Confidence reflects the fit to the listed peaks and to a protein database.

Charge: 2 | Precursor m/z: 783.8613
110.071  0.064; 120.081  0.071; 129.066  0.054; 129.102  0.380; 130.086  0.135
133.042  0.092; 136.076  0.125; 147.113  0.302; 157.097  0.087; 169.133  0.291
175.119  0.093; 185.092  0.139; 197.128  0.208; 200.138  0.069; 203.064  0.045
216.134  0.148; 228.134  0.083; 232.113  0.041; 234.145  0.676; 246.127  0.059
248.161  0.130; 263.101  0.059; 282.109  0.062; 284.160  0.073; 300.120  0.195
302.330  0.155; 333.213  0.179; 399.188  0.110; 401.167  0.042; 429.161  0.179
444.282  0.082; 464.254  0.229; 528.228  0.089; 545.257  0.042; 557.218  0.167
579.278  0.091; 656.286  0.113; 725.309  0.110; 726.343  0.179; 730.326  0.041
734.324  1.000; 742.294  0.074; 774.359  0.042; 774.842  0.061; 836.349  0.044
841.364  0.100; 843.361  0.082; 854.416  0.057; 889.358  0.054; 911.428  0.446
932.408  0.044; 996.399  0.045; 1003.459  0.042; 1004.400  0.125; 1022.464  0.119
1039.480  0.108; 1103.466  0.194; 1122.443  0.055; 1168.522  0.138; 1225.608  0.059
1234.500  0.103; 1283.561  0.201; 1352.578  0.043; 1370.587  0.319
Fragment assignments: 734.324 y13(2+), 234.145 y2, 911.428 y8, 129.102 y1-H2O, 1370.587 y12, 147.113 y1, 169.133 a2, 464.254 y4, 197.128 b2, 1283.561 y11, 300.120 internal PSD, 1103.466 b10, 726.343 y6, 429.161 internal PSDE, 333.213 y3, 557.218 internal PSDEQ, 216.134 y2-H2O, 185.092 internal PS, 1168.522 y10, 130.086 y1-NH3, 1022.464 y9-NH3, 656.286 b6, 399.188 b4, 725.309 y13-H2O(2+), 1039.480 y9, 1234.500 b11, 841.364 b8, 579.278 y5, 528.228 b5, 157.097 internal PS-CO, 284.160 b3, 120.081 F immonium, 282.109 internal PSD-H2O, 774.842 parent-H2O(2+), 263.101 internal FD, 854.416 y7, 203.064 internal SD, 1352.578 y12-H2O
Candidates, best first: {"VPSDEQGQFDMVSK": "very strong"}
Formula: C66H103N17O25S; Precursor mass error: +3.1 ppm; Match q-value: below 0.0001; Precursor neutral mass: 1565.708 Da; Order not shown by the fragments: none

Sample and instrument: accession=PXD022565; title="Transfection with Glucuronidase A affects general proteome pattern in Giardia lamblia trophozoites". organism=Giardia duodenalis assemblage B. Sample conditions: strain: WBC6; material: trophozoites; genotype: wild type (untransfected); medium: modified TYI-S-33. For digestion, trypsin was used. Acquired on Q Exactive HF with HCD.